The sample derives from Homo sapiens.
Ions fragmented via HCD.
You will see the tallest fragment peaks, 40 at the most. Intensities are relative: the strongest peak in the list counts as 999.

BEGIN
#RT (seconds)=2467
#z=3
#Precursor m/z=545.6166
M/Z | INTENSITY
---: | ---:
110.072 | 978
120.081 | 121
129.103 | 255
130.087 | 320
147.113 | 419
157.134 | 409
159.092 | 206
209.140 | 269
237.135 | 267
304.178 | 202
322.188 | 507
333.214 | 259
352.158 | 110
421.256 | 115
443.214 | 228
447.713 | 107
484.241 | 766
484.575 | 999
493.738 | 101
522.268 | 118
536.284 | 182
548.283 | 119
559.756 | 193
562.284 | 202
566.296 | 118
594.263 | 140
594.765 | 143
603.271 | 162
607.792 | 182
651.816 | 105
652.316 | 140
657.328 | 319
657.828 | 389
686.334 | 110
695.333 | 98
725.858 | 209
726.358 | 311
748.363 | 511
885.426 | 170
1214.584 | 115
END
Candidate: ALHVDITHWNDSVK 99%
Mods: none
Bonds covered: 11 of 13
Source protein: Dihydropyrimidinase-related protein 3 (DPYSL3, Q14195)
Location: 136-149
Measured neutral mass: 1633.828 Da
Order taken from the database: A1-L2, N10-D11
Labelled peaks: 147.113 (y1), 333.214 (y3), 562.284 (y5), 748.363 (y6), 885.426 (y7), 443.214 (y7++), 493.738 (y8++), 1214.584 (y10), 607.792 (y10++), 657.328 (y11++), 725.858 (y12++), 484.241 (y12+++), 322.188 (b3), 421.256 (b4), 536.284 (b5), 651.816 (b11++), 695.333 (b12++), 129.103 (y1-H2O), 130.087 (y1-NH3), 304.178 (b3-H2O), 157.134 (a2), 209.140 (internal HV-CO), 237.135 (internal HV), 110.072 (imm(H)), 159.092 (imm(W)), 484.575 (y12+++ isotope), 652.316 (b11++ isotope), 657.828 (y11++ isotope), 726.358 (y12++ isotope)